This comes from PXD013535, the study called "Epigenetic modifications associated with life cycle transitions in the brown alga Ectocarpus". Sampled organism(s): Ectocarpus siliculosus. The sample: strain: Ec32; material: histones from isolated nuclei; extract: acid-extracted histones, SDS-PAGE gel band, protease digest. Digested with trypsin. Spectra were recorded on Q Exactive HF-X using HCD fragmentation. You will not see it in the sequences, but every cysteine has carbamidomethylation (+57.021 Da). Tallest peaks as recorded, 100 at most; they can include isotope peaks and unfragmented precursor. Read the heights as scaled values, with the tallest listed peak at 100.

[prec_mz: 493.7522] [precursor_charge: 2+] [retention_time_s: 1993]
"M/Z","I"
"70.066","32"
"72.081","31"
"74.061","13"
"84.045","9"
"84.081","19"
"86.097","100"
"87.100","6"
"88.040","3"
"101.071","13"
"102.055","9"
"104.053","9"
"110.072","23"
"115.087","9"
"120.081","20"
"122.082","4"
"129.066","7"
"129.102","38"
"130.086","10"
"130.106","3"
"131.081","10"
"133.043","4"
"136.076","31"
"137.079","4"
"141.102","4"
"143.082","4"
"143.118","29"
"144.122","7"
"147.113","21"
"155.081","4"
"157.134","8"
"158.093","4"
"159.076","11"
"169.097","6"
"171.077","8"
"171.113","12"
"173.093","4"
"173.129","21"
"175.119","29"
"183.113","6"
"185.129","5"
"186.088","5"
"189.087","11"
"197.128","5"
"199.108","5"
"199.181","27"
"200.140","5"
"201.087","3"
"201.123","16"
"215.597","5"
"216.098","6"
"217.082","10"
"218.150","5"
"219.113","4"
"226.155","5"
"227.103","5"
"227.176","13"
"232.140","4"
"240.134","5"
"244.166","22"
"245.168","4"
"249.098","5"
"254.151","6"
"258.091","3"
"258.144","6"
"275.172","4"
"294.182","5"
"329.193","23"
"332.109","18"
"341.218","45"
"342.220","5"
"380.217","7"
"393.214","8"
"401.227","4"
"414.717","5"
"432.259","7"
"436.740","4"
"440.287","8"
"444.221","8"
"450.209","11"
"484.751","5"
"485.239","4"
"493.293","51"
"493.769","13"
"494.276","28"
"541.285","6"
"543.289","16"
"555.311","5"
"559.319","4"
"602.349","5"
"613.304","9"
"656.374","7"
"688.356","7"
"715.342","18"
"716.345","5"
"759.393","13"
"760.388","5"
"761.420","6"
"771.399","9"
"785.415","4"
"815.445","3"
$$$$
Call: ASICDVPPK
Estimated probability: 0.99
Lower-ranked matches: none in contention
PTMs: only the fixed ones; Theoretical neutral mass: 985.4903 Da
Fragment matches: imm. P (70.066); imm. V (72.081); imm. K-NH3 (84.081); imm. L/I (86.097); imm. L/I 13C (87.100); imm. D (88.040); y1-H2O (129.102); y1-NH3 (130.086); y1-H2O 13C (130.106); a2 (131.081); imm. C(cam) (133.043); y1 (147.113); b2 (159.076); y2-H2O (226.155); y2 (244.166); y2 13C (245.168); b3-H2O (254.151); internal VPP (294.182); y3 (341.218); y3 13C (342.220); y7++ (414.717); y4 (440.287); parent-H2O++ (484.751); parent-NH3++ (485.239); y5 (555.311); y6 (715.342); y6 13C (716.345)